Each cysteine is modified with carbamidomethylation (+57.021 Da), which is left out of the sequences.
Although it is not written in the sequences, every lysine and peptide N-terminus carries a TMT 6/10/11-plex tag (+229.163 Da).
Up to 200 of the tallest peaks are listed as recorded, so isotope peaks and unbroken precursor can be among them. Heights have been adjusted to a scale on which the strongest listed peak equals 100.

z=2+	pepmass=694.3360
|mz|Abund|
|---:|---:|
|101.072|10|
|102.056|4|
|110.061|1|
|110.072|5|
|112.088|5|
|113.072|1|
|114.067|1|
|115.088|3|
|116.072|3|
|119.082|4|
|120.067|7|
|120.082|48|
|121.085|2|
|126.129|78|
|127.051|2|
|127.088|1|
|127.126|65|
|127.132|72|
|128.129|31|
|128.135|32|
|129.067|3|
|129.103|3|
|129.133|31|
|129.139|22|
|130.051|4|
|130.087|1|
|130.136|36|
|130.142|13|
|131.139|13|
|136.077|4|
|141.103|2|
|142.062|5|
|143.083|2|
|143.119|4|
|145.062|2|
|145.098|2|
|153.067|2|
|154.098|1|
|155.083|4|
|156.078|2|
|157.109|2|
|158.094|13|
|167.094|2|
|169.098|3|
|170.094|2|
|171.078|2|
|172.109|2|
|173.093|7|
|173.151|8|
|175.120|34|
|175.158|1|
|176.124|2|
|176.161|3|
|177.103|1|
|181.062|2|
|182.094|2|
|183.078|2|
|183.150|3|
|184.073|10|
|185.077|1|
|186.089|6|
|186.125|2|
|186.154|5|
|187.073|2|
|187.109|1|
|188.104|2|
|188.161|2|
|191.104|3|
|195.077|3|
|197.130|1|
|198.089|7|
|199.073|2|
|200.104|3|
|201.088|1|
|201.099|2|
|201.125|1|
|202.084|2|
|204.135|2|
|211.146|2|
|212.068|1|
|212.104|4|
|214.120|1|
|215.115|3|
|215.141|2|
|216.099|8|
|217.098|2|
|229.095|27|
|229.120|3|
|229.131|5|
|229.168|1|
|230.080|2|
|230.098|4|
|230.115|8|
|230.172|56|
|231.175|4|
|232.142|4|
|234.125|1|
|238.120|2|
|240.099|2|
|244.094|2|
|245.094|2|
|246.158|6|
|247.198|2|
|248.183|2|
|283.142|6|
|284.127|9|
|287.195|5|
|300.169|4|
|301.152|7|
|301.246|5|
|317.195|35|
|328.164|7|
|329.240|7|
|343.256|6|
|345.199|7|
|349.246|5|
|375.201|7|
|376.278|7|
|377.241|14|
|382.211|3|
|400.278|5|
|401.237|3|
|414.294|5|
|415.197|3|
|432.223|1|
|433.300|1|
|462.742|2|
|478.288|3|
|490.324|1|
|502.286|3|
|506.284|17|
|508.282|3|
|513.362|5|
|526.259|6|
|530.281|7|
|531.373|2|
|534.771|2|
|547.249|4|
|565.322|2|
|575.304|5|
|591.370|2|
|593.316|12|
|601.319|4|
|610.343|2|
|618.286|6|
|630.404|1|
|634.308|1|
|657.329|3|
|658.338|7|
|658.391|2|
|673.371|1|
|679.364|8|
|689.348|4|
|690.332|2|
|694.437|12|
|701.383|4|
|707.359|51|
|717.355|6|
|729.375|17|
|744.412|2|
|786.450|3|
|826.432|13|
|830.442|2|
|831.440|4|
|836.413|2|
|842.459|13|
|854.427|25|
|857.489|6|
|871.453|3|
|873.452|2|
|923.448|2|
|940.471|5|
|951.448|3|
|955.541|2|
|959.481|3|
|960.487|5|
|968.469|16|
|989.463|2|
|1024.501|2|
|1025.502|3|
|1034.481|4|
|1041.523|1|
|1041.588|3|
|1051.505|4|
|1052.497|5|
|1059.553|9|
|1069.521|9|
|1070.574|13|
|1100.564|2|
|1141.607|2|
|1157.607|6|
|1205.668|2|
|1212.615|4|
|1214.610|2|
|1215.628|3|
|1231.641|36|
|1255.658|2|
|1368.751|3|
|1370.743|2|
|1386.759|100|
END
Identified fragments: 120.07: y1 +T | 191.10: y2 +A | 377.24: b1 +F | 506.28: b2 +E | 593.32: b3 +S | 707.36: b4 +N | 854.43: b5 +F | 968.47: b6 +N | 1069.52: b7 +T | 102.06: y1-H2O | 173.09: y2-H2O | 301.15: y3-H2O | 575.30: b3-H2O | 689.35: b4-H2O | 690.33: b4-NH3 | 836.41: b5-H2O | 951.45: b6-NH3 | 1051.51: b7-H2O | 1052.50: b7-NH3 | 349.25: a1 | 478.29: a2 | 565.32: a3 | 679.36: a4 | 826.43: a5 | 940.47: a6 | 1041.52: a7 | 415.20: internal-NTQA | 101.07: imm. Q | 120.08: imm. F | 230.17: cleaved tag | 126.13: reporter | 127.13: reporter | 127.13: reporter | 128.13: reporter | 128.14: reporter | 129.13: reporter | 129.14: reporter | 130.14: reporter | 130.14: reporter | 131.14: reporter | 121.09: imm. F+i | 231.18: cleaved tag+i
Proposed sequence: FESNFNTQAT (99%)
PTMs: only the fixed ones
Precursor mass error: -3.2 ppm
Matched intensity: 49%
Bonds covered: 9 of 9
From protein: Lysozyme C (LYZ, P00698)
Taxon: Gallus gallus
Peptide ends: one end was not made by the enzyme
Residues the ladder does not order: none

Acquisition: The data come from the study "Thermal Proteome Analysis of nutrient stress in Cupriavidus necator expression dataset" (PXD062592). In terms of species, the sample is from Cupriavidus necator H16. The study examines how Cupriavidus necator H16 responds to nitrogen limitation, which induces PHA bioplastic production. Cells were grown 48 h in minimal gluconate medium with full or limited ammonium. They were compared by expression proteomics and by TMT-labelled thermal proteome profiling of intact cells across a heat gradient. Proteolysis was carried out with trypsin. Measured on Q Exactive. The peak lists were processed by MaxQuant, which moves fragments of known charge to their 1+ m/z.